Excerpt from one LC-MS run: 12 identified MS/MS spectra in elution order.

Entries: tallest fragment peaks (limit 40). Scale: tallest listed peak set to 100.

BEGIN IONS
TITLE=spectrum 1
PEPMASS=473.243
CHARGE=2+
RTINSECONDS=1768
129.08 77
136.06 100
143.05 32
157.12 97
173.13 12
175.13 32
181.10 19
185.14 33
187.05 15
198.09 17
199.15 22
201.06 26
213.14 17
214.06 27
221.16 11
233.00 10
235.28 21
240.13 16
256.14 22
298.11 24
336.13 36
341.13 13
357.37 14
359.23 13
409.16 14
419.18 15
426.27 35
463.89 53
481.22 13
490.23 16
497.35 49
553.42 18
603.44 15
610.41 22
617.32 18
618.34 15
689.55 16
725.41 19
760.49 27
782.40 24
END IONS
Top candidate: YGDIAGPPR (prob. 99%)
Elemental formula: C42H64N12O13 | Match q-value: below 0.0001 | From protein: DUF3000 domain-containing protein (MSMEG_2779, A0QW22)
Identified fragments:
- 175.13: y1
- 426.27: y4
- 497.35: y5
- 610.41: y6
- 725.41: y7
- 782.40: y8
- 221.16: b2
- 336.13: b3
- 157.12: y1-H2O
- 463.89: precursor-H2O^2

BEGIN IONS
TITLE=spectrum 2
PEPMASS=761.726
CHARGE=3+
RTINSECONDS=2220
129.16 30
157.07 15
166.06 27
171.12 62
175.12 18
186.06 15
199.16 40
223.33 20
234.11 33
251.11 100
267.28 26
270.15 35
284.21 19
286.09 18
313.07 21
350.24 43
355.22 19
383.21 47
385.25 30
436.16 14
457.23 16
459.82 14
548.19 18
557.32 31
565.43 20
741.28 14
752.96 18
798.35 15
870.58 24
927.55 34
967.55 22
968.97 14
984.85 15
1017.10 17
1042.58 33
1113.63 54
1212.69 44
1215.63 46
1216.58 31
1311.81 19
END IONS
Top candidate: LHVISGGPHGIPVSHTEEFNR (prob. 90%)
Elemental formula: C101H155N31O30 | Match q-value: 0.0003 | From protein: Non-heme bromoperoxidase BPO-A2 (MSMEG_4707, A0R1C9)
Identified fragments:
- 175.12: y1
- 436.16: y3
- 565.43: y4
- 1215.63: y10
- 967.55: y18^2
- 1017.10: y19^2
- 251.11: b2
- 350.24: b3
- 157.07: y1-H2O
- 548.19: y4-NH3
- 752.96: y13-H2O^2
- 870.58: a9
- 223.33: a2 or b4-H2O^2
- 1216.58: y10 13C

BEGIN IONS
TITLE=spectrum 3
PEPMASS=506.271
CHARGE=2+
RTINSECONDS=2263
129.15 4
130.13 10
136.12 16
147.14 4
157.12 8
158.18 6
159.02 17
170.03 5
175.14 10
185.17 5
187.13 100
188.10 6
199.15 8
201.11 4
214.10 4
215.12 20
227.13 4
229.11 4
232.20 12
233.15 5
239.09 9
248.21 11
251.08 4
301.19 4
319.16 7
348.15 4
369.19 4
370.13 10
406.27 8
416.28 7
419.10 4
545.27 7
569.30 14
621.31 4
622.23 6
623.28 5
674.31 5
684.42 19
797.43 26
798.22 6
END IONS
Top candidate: TLIDYSATK (prob. 99%)
Elemental formula: C45H74N10O16 | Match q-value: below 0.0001 | From protein: Short-chain dehydrogenase/reductase SDR (MSMEI_1739, I7G4W0)
Identified fragments:
- 147.14: y1
- 248.21: y2
- 319.16: y3
- 406.27: y4
- 569.30: y5
- 684.42: y6
- 797.43: y7
- 215.12: b2
- 129.15: y1-H2O
- 130.13: y1-NH3
- 301.19: y3-H2O
- 187.13: a2
- 136.12: imm(Y)

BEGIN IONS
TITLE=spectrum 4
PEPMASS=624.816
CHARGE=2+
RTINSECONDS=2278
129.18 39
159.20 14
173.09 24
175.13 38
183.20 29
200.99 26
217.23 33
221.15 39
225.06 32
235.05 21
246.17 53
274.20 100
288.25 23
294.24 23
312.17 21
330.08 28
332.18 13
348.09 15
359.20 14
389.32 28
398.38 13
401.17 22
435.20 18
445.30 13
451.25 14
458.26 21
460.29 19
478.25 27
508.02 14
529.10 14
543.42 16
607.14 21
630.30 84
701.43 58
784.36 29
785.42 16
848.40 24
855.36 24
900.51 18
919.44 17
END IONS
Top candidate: ISEAM(ox)AGLADVR (prob. 99%)
Elemental formula: C51H89N15O19S | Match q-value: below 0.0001
Identified fragments:
- 175.13: y1
- 274.20: y2
- 389.32: y3
- 460.29: y4
- 630.30: y6
- 701.43: y7
- 848.40: y8
- 919.44: y9
- 200.99: b2
- 330.08: b3
- 401.17: b4
- 312.17: b3-H2O
- 173.09: a2

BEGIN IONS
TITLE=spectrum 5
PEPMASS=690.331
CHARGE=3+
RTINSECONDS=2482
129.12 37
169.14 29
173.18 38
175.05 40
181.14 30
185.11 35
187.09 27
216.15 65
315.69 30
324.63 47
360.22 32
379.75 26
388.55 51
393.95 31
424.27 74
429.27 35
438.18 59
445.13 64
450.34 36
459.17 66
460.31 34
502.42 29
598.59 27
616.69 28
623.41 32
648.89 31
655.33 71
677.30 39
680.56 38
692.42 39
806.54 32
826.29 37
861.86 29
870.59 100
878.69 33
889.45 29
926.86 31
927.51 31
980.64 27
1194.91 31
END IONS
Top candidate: HSGGGDHAGVLTTSDFQNLR (prob. 90%)
Elemental formula: C86H133N29O31 | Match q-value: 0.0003
Identified fragments:
- 175.05: y1
- 677.30: y5
- 980.64: y8
- 324.63: b7^2
- 360.22: b8^2
- 438.18: b10^2
- 379.75: b9-H2O^2

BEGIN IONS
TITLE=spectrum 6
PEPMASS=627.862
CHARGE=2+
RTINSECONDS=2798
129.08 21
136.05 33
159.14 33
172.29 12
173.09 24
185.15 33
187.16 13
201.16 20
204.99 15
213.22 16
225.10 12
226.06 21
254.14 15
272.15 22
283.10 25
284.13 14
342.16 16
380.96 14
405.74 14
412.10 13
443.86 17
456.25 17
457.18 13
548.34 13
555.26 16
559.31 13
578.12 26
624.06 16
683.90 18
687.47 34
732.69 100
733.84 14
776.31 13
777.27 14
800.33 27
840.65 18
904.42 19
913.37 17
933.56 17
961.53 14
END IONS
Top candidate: IVELIGAQNAAR (prob. 90%)
Elemental formula: C54H95N17O17 | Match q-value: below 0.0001
Identified fragments:
- 559.31: y5
- 687.47: y7
- 800.33: y8
- 913.37: y9
- 213.22: b2
- 342.16: b3
- 185.15: a2

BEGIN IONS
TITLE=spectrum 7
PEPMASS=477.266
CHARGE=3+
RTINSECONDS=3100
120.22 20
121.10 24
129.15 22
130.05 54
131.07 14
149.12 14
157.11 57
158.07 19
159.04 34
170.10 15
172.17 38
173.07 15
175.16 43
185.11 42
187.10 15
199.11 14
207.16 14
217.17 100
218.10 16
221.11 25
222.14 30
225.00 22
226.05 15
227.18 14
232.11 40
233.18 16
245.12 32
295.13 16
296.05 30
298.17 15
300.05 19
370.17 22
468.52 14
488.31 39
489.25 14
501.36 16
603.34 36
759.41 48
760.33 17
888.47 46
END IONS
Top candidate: MLIAIEGVDGAGKR (prob. 99%)
Elemental formula: C61H108N18O19S | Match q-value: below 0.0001 | From protein: Thymidylate kinase (MSMEG_1873, A0QTK1)
Identified fragments:
- 175.16: y1
- 488.31: y5
- 603.34: y6
- 759.41: y8
- 888.47: y9
- 501.36: y10^2
- 245.12: b2
- 157.11: y1-H2O
- 217.17: a2
- 489.25: y5 13C
- 760.33: y8 13C

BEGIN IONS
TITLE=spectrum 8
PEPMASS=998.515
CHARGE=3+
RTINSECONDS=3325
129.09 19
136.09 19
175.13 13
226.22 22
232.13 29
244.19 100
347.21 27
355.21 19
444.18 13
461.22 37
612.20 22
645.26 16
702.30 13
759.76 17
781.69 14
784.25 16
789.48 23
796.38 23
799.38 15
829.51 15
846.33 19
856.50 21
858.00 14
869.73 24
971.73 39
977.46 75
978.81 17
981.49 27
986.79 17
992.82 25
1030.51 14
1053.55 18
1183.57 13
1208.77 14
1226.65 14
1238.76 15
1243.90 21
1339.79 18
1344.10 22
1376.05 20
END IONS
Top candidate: YTELRPFVM(ox)HINHTGPQLSAGLAAEPK (prob. 90%)
Elemental formula: C134H209N37O39S | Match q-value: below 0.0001 | From protein: Phosphoglycerate mutase family protein (MSMEG_4193, A0QZY4)
Identified fragments:
- 244.19: y2
- 444.18: y4
- 1238.76: y13
- 1339.79: y14
- 796.38: y16^2
- 702.30: b11^2
- 759.76: b12^2
- 1183.57: b21^2
- 789.48: b21^3
- 1376.05: b25^2
- 129.09: y1-H2O
- 226.22: y2-H2O
- 355.21: y3-H2O
- 645.26: b5-H2O
- 992.82: precursor-H2O^3
- 136.09: imm(Y)

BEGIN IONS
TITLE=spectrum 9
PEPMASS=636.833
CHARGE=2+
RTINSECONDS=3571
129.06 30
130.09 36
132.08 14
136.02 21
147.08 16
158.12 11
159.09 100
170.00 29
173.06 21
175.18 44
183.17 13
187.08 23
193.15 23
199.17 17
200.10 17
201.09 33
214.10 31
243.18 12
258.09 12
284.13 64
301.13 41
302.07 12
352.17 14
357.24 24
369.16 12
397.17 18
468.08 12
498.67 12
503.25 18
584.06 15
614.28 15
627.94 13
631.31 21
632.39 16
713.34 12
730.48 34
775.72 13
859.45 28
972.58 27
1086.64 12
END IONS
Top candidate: WNIEVQENLK (prob. 99%)
Elemental formula: C57H89N15O18 | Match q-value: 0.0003 | From protein: 3-ketosteroid-9-alpha-monooxygenase, oxygenase component (kshA, A0R4R3)
Identified fragments:
- 147.08: y1
- 503.25: y4
- 631.31: y5
- 730.48: y6
- 859.45: y7
- 972.58: y8
- 1086.64: y9
- 301.13: b2
- 129.06: y1-H2O
- 130.09: y1-NH3
- 243.18: y2-NH3
- 357.24: y3-NH3
- 713.34: y6-NH3
- 284.13: b2-NH3
- 397.17: b3-NH3
- 614.28: y5-NH3 or a5
- 627.94: precursor-H2O^2

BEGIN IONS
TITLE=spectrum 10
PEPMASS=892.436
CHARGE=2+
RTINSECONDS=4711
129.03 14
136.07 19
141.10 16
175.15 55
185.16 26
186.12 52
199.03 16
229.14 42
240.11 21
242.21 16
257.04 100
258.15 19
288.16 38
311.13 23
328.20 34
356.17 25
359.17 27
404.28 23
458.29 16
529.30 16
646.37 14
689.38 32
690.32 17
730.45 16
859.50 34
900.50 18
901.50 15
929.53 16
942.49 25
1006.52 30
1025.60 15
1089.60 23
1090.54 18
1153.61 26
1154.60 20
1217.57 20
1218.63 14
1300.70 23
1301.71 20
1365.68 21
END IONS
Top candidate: GGAAVFQM(ox)M(ox)GLC(cam)QILR (prob. 99%)
Elemental formula: C75H126N22O22S3 | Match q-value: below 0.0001 | From protein: Fatty acid synthase (MSMEI_4637, I7GCU8)
Identified fragments:
- 175.15: y1
- 288.16: y2
- 529.30: y4
- 689.38: y5
- 859.50: y7
- 1006.52: y8
- 1153.61: y9
- 186.12: b3
- 257.04: b4
- 356.17: b5
- 240.11: b4-NH3
- 1365.68: b13-H2O
- 229.14: a4
- 328.20: a5
- 690.32: y5 13C
- 1154.60: y9 13C

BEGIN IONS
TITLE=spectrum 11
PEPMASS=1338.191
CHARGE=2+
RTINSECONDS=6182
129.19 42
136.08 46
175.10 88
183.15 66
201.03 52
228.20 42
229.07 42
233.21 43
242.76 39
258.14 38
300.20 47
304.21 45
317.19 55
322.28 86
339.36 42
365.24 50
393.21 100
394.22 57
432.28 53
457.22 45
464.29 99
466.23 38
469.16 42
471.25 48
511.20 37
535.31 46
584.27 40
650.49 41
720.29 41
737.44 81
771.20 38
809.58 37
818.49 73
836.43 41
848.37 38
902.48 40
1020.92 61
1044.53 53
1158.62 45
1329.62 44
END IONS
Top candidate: ALHAAADSVLANVDAVLAANAADVDAAR (prob. 99%)
Elemental formula: C113H187N35O40 | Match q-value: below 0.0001 | From protein: Gamma-glutamyl phosphate reductase (proA, A0R115)
Identified fragments:
- 175.10: y1
- 317.19: y3
- 432.28: y4
- 902.48: y9
- 1044.53: y11
- 322.28: b3
- 393.21: b4
- 464.29: b5
- 535.31: b6
- 650.49: b7
- 737.44: b8
- 836.43: b9
- 228.20: y2-H2O
- 304.21: b3-H2O
- 818.49: b9-H2O
- 365.24: a4

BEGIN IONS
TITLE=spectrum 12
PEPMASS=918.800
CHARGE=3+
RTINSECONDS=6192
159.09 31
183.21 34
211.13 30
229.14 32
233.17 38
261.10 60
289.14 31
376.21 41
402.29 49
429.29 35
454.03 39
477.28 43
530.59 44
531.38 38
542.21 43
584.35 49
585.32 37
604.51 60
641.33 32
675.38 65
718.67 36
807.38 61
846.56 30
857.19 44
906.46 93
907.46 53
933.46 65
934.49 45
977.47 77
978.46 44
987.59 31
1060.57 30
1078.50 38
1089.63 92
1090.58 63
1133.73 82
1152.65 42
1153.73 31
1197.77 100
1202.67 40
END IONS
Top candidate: HIGPDESAVATM(ox)LDVIGVSSLDELAAK (prob. 90%)
Elemental formula: C118H196N30O43S | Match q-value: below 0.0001 | From protein: Glycine dehydrogenase (decarboxylating) (gcvP, A0QYF7)
Identified fragments:
- 289.14: y3
- 402.29: y4
- 846.56: y8
- 933.46: y9
- 1089.63: y11
- 1202.67: y12
- 807.38: b8
- 906.46: b9
- 454.03: b9^2
- 977.47: b10
- 1078.50: b11
- 233.17: b2-H2O
- 1060.57: b11-H2O
- 907.46: b9 13C
- 934.49: y9 13C
- 978.46: b10 13C
- 1090.58: y11 13C

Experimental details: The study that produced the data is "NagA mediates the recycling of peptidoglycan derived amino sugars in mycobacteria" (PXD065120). The sample analysed here came from Mycolicibacterium smegmatis. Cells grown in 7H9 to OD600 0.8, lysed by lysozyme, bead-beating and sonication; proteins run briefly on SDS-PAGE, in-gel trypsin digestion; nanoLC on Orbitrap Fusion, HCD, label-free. Conditions of this sample: material: whole cells; medium: Middlebrook 7H9; time: mid-exponential phase (OD600 0.8); genotype: nagA deletion mutant. Enzyme: trypsin. Instrument = Orbitrap Fusion. Fragment masses are of low resolution, good to about 0.5 m/z.